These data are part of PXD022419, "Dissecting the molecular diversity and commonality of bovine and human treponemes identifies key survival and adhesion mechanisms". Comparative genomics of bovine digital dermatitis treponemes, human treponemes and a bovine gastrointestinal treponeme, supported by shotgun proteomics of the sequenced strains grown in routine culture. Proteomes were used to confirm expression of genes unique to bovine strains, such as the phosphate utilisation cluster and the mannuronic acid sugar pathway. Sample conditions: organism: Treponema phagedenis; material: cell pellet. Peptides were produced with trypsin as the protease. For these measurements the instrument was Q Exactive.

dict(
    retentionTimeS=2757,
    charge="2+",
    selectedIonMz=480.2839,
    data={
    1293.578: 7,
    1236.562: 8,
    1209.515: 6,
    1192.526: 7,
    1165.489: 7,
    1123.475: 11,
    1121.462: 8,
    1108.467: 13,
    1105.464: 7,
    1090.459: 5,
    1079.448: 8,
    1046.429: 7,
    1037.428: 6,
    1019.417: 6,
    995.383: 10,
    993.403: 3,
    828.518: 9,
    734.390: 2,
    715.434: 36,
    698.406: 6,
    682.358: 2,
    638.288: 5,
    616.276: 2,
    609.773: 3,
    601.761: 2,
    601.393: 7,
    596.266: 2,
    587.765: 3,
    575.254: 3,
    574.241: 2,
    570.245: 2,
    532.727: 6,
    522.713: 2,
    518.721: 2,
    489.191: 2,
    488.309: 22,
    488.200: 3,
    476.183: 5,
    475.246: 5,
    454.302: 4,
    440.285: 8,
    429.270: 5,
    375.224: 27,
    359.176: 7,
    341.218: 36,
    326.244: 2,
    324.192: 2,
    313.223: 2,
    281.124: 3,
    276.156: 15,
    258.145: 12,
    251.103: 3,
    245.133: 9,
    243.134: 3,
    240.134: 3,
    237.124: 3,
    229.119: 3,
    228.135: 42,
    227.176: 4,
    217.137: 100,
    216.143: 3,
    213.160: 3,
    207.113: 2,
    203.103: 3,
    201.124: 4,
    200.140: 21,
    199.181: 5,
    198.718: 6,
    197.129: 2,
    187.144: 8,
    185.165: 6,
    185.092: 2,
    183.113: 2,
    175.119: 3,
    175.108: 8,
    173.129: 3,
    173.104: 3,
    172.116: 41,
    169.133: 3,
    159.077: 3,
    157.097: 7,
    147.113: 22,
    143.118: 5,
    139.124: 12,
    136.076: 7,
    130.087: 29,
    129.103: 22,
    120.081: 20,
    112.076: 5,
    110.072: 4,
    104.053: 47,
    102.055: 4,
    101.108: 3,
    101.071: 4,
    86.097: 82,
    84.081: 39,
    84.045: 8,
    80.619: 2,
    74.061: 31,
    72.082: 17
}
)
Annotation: 147.113 (y1) | 276.156 (y2) | 375.224 (y3) | 488.309 (y4) | 601.393 (y5) | 715.434 (y6) | 828.518 (y7) | 245.133 (b2) | 359.176 (b3) | 129.103 (y1-H2O) | 130.087 (y1-NH3) | 258.145 (y2-H2O) | 698.406 (y6-NH3) | 217.137 (a2) | 185.165 (internal IV-CO) | 199.181 (internal II-CO) | 200.140 (internal IN-CO) | 201.124 (internal VE-CO) | 213.160 (internal IV) | 227.176 (internal II) | 228.135 (internal IN) | 229.119 (internal VE) | 326.244 (internal IIV) | 341.218 (internal INI) | 440.285 (internal NIIV) | 454.302 (internal INII) | 72.082 (V immonium) | 84.045 (E-H2O immonium) | 84.081 (K-NH3 immonium) | 86.097 (L/I immonium) | 101.108 (K immonium) | 102.055 (E immonium) | 104.053 (M immonium)
Putative IDs: {"MINIIVEK": "almost certain"}
Modifications: none; Elemental formula: C43H78N10O12S; Precursor mass error: +1.2 ppm; Bond coverage: 7 of 7; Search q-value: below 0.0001; Neutral mass: 958.553 Da